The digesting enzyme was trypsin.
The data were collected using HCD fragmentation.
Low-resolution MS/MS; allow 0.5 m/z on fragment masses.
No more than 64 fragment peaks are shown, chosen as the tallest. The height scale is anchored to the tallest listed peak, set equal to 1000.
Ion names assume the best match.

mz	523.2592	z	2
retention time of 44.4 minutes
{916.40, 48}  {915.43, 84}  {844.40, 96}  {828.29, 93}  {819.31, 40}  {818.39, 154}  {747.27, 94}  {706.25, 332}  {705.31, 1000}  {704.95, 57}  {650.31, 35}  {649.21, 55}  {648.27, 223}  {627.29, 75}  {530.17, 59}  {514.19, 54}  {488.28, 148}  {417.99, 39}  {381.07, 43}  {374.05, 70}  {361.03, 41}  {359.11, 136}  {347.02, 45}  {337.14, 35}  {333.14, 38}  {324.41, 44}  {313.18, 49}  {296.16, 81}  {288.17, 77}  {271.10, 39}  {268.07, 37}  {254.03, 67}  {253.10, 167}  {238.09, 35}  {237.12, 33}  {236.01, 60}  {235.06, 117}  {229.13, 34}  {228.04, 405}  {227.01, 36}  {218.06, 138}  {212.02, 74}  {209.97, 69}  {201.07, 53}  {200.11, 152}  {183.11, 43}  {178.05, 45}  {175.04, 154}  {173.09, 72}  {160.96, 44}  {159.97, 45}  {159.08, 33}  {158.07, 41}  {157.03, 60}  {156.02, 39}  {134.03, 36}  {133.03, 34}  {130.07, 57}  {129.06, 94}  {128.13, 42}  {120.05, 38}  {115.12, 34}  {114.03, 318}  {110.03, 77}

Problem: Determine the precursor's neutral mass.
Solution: Using (m/z − 1.00728) × 2, the mass is 1044.504 Da.

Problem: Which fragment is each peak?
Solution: {"705.31": "y6", "228.04": "b2", "706.25": "y6 isotope", "114.03": "b1", "648.27": "y5", "175.04": "y1", "818.39": "y7", "200.11": "a2", "488.28": "y4", "359.11": "y3", "915.43": "y8-NH3", "288.17": "y2", "209.97": "b2-H2O", "530.17": "a5", "649.21": "y5 isotope", "313.18": "a3", "916.40": "y8-NH3 isotope", "381.07": "b4-NH3", "819.31": "y7 isotope", "271.10": "y2-NH3"}

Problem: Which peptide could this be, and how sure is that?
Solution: (ac)-ANLGC(cam)EALR
Reliability: 99%

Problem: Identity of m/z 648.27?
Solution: At m/z 648.27 the ion is y5, which denotes the last 5 residues (CEALR), charge 1+.

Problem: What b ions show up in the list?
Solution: b1 and b2.

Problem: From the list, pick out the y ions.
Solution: y1, y2, y3, y4, y5, y6 and y7.

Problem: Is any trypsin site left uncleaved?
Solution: There are none.